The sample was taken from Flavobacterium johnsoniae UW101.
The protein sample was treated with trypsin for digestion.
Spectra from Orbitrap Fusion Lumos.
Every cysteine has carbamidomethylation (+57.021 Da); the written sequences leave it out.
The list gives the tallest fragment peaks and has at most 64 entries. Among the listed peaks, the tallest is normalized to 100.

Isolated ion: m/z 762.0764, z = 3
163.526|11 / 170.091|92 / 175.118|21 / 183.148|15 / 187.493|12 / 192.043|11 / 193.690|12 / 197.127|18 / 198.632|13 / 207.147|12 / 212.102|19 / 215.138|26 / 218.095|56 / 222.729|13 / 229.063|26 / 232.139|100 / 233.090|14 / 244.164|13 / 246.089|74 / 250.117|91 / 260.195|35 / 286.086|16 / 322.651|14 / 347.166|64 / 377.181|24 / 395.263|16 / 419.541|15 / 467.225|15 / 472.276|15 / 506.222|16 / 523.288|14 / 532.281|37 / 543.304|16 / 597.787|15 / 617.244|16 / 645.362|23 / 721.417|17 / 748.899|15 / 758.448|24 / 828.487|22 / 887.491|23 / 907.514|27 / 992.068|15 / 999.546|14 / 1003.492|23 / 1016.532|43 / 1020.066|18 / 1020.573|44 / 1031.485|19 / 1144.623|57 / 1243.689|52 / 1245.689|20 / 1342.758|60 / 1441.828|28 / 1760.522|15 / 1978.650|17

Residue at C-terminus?
Arginine (R).

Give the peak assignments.
y1 +R	175.12
y2 +G	232.14
y3 +N(deam)	347.17
y5 +GK	532.28
y6 +L	645.36
y7 +I	758.45
y8 +E	887.49
y9 +E	1016.53
y10 +K	1144.62
y11 +V	1243.69
y12 +V	1342.76
y13 +V	1441.83
y13^2	721.42
y15^2 +TL	828.49
y17^2 +GT	907.51
y20^2 +GPA	1020.07
b2 +NM	246.09
b2-17	229.06
b3-17	286.09
a2	218.10
int. TL-18	197.13
int. TL	215.14

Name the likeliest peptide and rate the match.
NMGPAGTTLVVVKEEILGKN(deam)GR, 0.99

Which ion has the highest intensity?
Ion y2 is the peak at m/z 232.139: the last 2 residues (GR), charge 1+.